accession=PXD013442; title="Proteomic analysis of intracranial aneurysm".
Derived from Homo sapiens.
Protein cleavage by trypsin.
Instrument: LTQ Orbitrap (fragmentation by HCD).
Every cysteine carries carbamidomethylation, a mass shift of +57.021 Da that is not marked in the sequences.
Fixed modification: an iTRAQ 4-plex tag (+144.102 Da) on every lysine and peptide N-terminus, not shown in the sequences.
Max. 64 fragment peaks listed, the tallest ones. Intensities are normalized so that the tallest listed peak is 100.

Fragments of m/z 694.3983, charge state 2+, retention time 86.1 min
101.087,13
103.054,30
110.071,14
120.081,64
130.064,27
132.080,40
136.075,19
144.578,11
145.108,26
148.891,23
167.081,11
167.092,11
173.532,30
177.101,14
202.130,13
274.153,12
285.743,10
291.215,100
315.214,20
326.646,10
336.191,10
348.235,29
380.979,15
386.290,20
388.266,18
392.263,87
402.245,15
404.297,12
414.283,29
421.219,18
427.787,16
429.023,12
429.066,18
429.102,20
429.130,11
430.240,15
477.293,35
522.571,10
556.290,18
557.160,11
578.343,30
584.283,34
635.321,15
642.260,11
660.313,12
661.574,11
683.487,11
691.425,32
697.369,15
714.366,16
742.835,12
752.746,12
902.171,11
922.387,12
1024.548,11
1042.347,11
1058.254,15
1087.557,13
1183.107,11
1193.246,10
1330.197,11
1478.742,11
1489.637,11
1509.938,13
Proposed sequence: EFYILWTK (0.99)
Modifications: only the fixed ones
Molecular formula: C64[13C]6H102N12[15N]2O15
Monoisotopic mass: 1386.7791 Da
Precursor mass error: +2.1 ppm
Intensity explained: 36%
Bonds covered: 7 of 7
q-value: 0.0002
Taxon: Homo sapiens
Neutral mass: 1386.782 Da
Order not shown by the fragments: none
Peak annotations:
- y1, 291.215
- y2, 392.263
- y3, 578.343
- y4, 691.425
- b1, 274.153
- b2, 421.219
- b3, 584.283
- b4, 697.369
- a3, 556.290
- F immonium, 120.081
- Y immonium, 136.075
- cleaved tag, 145.108